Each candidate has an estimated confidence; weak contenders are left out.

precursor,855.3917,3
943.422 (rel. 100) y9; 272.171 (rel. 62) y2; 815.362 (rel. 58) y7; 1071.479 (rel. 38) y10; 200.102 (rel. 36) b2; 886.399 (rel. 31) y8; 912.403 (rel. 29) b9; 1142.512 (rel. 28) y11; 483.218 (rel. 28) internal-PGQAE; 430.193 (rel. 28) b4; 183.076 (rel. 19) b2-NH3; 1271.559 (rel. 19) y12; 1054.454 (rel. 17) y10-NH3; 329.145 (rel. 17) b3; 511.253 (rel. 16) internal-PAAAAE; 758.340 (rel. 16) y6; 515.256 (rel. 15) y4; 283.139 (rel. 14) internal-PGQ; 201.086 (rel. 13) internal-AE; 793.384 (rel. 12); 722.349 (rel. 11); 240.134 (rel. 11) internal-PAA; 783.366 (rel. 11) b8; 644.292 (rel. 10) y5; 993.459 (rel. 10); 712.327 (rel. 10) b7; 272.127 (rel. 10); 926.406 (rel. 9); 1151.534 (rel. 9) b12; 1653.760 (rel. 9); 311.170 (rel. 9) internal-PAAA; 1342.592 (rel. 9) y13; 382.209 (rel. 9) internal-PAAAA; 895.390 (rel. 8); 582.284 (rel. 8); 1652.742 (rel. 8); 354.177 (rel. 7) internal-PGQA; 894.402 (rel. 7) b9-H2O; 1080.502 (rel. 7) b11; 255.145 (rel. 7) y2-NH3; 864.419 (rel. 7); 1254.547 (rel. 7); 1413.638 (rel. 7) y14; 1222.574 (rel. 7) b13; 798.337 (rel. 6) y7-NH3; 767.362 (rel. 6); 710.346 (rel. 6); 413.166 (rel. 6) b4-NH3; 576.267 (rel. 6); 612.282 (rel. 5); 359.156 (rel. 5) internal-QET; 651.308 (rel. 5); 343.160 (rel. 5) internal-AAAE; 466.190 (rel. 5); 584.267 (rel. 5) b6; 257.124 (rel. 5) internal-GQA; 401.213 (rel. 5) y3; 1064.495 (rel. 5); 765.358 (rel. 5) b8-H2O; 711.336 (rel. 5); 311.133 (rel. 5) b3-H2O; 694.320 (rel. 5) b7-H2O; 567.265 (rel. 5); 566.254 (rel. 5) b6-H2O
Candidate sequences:
* AQETPGQAEPAAAAEAQGAGNENEPR 99%
PTMs: none | Molecular formula: C103H162N34O43 | Precursor mass error: -0.1 ppm | Intensity explained: 84% | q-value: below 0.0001 | Precursor neutral mass: 2563.153 Da

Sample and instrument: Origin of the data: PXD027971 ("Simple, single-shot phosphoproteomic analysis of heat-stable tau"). The study covers Macaca mulatta and Rattus norvegicus. Experimental condition: material: dorsolateral prefrontal cortex; time: 19.5 years of age; age group: aged, low tau phosphorylation; extract: heat-stable fraction, total lysate (unenriched). The peptides result from digestion with trypsin. Acquired on Q Exactive.